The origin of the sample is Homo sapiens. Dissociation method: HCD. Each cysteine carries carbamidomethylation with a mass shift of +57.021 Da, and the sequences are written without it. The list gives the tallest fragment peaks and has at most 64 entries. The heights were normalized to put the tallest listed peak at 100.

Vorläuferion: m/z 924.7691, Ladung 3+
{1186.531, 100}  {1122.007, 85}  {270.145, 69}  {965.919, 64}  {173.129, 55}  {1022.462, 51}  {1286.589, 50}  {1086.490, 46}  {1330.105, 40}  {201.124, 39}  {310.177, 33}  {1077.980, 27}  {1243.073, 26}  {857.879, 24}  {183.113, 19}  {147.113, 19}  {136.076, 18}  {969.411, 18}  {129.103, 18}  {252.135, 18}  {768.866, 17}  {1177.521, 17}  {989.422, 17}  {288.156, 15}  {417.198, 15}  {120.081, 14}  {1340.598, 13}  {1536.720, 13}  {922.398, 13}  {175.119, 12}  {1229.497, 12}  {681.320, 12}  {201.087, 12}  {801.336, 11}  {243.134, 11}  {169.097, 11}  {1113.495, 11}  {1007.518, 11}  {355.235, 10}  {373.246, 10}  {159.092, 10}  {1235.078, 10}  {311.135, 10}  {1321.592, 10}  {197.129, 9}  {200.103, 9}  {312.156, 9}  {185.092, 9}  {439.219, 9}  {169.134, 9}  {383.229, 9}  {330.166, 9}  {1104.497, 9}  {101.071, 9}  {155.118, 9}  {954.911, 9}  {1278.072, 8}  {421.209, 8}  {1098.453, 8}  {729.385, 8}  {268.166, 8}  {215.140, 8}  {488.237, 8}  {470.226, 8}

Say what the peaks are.
147.11 = y1 +K | 310.18 = y2 +Y | 439.22 = y3 +E | 681.32 = y5 +NQ | 969.41 = y7 +CQ | 1098.45 = y8 +E | 1229.50 = y9 +M | 801.34 = y12 2+ +RSE | 857.88 = y13 2+ +L | 922.40 = y14 2+ +E | 965.92 = y15 2+ +S | 1022.46 = y16 2+ +L | 1086.49 = y17 2+ +Q | 1122.01 = y18 2+ +A | 1186.53 = y19 2+ +E | 1243.07 = y20 2+ +I | 1286.59 = y21 2+ +S | 1330.11 = y22 2+ +S | 201.12 = b2 +IS | 288.16 = b3 +S | 729.39 = b7 | 129.10 = y1-H2O | 421.21 = y3-H2O | 1077.98 = y17-NH3 2+ | 1113.50 = y18-NH3 2+ | 1177.52 = y19-H2O 2+ | 1278.07 = y21-NH3 2+ | 1321.59 = y22-NH3 2+ | 183.11 = b2-H2O | 270.15 = b3-H2O | 383.23 = b4-H2O | 173.13 = a2 | 200.10 = internal AQ | 201.09 = internal EA | 215.14 = internal IE-CO | 243.13 = internal IE | 312.16 = internal SIE-H2O | 330.17 = internal SIE | 417.20 = internal SSIE | 101.07 = immonium Q | 136.08 = immonium Y

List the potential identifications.
ISSIEAQLSELRSEMECQNQEYK
Reliability: very high, 99%